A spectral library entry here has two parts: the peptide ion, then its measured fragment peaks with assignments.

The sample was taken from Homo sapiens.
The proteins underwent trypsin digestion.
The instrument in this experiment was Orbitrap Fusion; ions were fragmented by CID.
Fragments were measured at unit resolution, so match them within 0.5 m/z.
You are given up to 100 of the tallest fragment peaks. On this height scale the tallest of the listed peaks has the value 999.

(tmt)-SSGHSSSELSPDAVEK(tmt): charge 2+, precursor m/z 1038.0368
376.24 82 y1 or a2
408.49 48
505.24 47 y2
543.25 34
598.26 47 b4
604.30 62 y3
617.48 30
620.60 37
642.20 46
662.44 27
675.42 279 y4
689.72 66
697.43 42
706.54 66
713.00 46
738.54 61
739.22 37
755.33 37
756.50 42
784.40 29
799.23 30
820.73 57
822.85 60
827.59 90 y14-H2O 2+
831.32 186 a7
833.96 47
835.14 43
837.63 75
864.03 187
865.56 101
866.46 28
873.44 53
880.91 34
887.55 208 y6
896.02 36
901.48 46
911.64 31
927.17 36
942.98 29
946.45 33
949.56 31
954.70 53
960.55 39
963.85 29
967.04 43
973.60 52
974.64 136 y7
980.74 28
988.48 57 b8
990.56 36
993.08 58
997.85 40
1000.40 76
1002.61 83
1004.69 51
1005.98 67
1007.03 34
1009.00 287
1010.91 41
1011.70 28
1012.61 36
1013.59 999
1014.62 94
1020.17 189
1022.91 59
1029.25 35
1069.89 39
1087.69 44 y8
1098.09 37
1101.32 132 b9
1102.42 35 b9 13C
1111.18 51
1160.95 53
1169.67 28
1170.60 62 b10-H2O
1188.62 67 b10
1189.40 33
1216.89 77
1219.62 27
1223.50 32
1262.11 53
1265.18 33
1267.57 37 b11-H2O
1274.73 31
1337.62 60
1344.71 33
1366.49 38
1390.79 61 y11
1400.67 160 b12
1471.56 37
1477.90 33 y12
1530.10 31
1543.59 46
1559.67 94
1560.87 57
1570.97 74 b14
1699.73 71 b15
1758.69 30
1916.80 29
1917.71 35
Est. probability: 99%